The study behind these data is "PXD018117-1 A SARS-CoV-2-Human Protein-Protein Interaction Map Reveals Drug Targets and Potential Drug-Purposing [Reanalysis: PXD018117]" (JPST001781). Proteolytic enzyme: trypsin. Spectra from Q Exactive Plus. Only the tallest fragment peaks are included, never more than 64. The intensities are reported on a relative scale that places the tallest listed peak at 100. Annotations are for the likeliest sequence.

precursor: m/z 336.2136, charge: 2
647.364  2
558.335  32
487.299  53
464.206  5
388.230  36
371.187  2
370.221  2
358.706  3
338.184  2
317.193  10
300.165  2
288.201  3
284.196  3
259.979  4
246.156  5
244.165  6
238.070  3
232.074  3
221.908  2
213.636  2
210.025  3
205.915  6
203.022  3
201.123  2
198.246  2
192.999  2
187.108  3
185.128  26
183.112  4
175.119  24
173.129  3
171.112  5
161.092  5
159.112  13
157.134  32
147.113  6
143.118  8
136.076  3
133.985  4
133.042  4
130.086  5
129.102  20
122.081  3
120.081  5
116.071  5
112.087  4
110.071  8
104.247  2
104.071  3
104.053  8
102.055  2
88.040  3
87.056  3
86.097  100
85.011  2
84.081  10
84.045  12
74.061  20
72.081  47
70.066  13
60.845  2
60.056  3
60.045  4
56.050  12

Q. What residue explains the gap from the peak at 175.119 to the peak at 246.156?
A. The spacing of 71.037 matches alanine (A), whose residue mass is 71.037.

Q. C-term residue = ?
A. The residue is arginine (R).

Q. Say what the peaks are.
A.
y(1) 175.119
y(2) 246.156
y(3) 317.193
y(4) 388.230
y(5) 487.299
y(6) 558.335
b(2) 185.128
b(3) 284.196
y(3)-NH3 300.165
y(4)-H2O 370.221
a(2) 157.134
AV-CO internal 143.118
AV internal 171.112
immonium V 72.081
immonium L/I 86.097
immonium R-NH3 112.087

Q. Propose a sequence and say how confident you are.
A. LAVAAAR
Confidence: very strong, 99%

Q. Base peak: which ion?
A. The m/z 86.097 peak is immonium L/I, meaning the immonium ion of leucine or isoleucine.